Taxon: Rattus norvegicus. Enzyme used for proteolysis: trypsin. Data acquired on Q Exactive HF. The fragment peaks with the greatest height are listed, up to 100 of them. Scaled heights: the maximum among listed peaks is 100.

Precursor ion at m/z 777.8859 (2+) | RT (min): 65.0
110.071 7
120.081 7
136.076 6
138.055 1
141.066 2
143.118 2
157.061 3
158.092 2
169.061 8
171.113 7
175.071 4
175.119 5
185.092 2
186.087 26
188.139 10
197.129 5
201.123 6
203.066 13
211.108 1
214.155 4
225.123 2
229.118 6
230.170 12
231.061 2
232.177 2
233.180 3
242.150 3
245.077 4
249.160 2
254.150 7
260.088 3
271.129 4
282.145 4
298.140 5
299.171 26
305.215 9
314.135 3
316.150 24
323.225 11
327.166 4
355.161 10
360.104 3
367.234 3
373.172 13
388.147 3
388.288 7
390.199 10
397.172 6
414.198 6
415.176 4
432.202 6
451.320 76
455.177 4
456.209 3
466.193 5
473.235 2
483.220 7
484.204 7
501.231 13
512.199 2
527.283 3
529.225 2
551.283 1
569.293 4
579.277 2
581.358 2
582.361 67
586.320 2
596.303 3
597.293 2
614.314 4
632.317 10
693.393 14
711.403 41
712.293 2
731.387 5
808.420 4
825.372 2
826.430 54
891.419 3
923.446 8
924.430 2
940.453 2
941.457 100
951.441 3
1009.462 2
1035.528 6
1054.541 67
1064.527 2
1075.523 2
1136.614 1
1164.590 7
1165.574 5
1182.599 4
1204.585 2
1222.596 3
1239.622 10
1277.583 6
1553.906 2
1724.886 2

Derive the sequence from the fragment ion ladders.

Precursor neutral mass is 1553.757 Da (m/z 777.8859, charge state 2+).

For the y series, read from the C-terminus and start from water plus a proton (19.018):
y1 451.320: +432.302 = K(+304.21)
y2 582.361: +131.041 = M
y3 711.403: +129.042 = E
y4 826.430: +115.027 = D
y5 941.457: +115.027 = D
y6 1054.541: +113.084 = L/I
y7 1182.599: +128.058 = Q
y8 1239.622: +57.023 = G
Last y ion to whole peptide (MH+): 315.14 = a gap (residues unknown)

Reading from the N-terminal end, the b series starts at a proton (1.007):
b2 203.066: +202.059 = a gap (could be A + M, or D + S, in either order)
b3 316.150: +113.084 = L/I
b4 373.172: +57.022 = G
b5 501.231: +128.059 = Q
b6 614.314: +113.083 = L/I

Reading, N- to C-terminus: [gap 202.059]LGQLDDEMK[TMTpro] (unresolved stretches are given as masses). Leu and Ile weigh the same, so both are written L.

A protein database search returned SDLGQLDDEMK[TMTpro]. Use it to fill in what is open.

The gap of 202.059 is SD, calculated 202.059.
Peptide mass: 1553.757 Da (calculated).

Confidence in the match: near certain, 99%
Annotated peaks: y5 (941.46), y1 (451.32), y2 (582.36), y6 (1054.54), y4 (826.43), y3 (711.40), internal GQ (186.09), internal LGQ (299.17), b3 (316.15), y3-H2O (693.39), b4 (373.17), b2 (203.07), b5 (501.23), y8 (1239.62), b4-H2O (355.16), tag ion (305.22), y5-H2O (923.45), internal LG (171.11), b5-NH3 (484.20), b5-H2O (483.22), y7-H2O (1164.59), internal DL (229.12), internal DLGQ (414.20), internal DL-CO (201.12), b3-H2O (298.14), y7-NH3 (1165.57), b6 (614.31), a2 (175.07), internal QL-CO (214.16), y7 (1182.60), y4-H2O (808.42), internal DE (245.08), internal DDE (360.10), y8-NH3 (1222.60), b6-H2O (596.30), internal QL (242.15), a5 (473.24), internal GQ-CO (158.09), internal DD (231.06), a6 (586.32), internal LG-CO (143.12), b6-NH3 (597.29), y5-NH3 (924.43)